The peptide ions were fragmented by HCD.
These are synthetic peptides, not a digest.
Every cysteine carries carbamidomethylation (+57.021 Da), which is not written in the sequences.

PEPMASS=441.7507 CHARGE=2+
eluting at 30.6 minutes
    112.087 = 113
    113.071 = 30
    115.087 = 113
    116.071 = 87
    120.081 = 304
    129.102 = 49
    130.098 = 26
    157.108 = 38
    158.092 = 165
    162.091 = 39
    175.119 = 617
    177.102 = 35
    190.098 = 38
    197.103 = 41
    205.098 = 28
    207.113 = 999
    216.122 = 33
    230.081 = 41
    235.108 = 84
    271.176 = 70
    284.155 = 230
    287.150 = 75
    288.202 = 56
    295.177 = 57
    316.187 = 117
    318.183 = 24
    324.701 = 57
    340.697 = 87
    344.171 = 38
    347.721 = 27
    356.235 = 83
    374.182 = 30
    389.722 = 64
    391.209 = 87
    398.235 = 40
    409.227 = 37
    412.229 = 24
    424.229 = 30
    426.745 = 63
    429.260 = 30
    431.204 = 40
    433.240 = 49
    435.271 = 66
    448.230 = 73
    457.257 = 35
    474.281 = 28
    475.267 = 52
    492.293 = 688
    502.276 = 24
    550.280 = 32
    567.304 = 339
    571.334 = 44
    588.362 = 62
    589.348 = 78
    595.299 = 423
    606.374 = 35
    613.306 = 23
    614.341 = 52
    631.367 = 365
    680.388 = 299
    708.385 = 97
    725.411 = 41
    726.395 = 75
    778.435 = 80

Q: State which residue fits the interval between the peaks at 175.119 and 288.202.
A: The separation is 113.083, consistent with leucine or isoleucine (L/I) at residue mass 113.084.

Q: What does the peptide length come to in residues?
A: A total of 7 residues.

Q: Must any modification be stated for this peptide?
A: The answer is no.

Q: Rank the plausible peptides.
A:
* SFRGFIR (confidence 99%)

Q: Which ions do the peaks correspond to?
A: 112.087 immonium R-NH3; 120.081 immonium F; 157.108 y1-H2O; 158.092 y1-NH3; 175.119 y1; 177.102 internal GF-CO; 205.098 internal GF; 207.113 a2; 235.108 b2; 271.176 y2-NH3; 288.202 y2; 316.187 y5-NH3²⁺; 318.183 internal GFI; 324.701 y5²⁺; 374.182 b3-NH3; 389.722 y6-NH3²⁺; 391.209 b3; 398.235 y6²⁺; 431.204 b4-NH3; 433.240 prec-NH3²⁺; 435.271 y3; 448.230 b4; 474.281 y4-H2O; 475.267 y4-NH3; 492.293 y4; 567.304 a5; 595.299 b5; 631.367 y5-NH3; 680.388 a6; 708.385 b6; 778.435 y6-NH3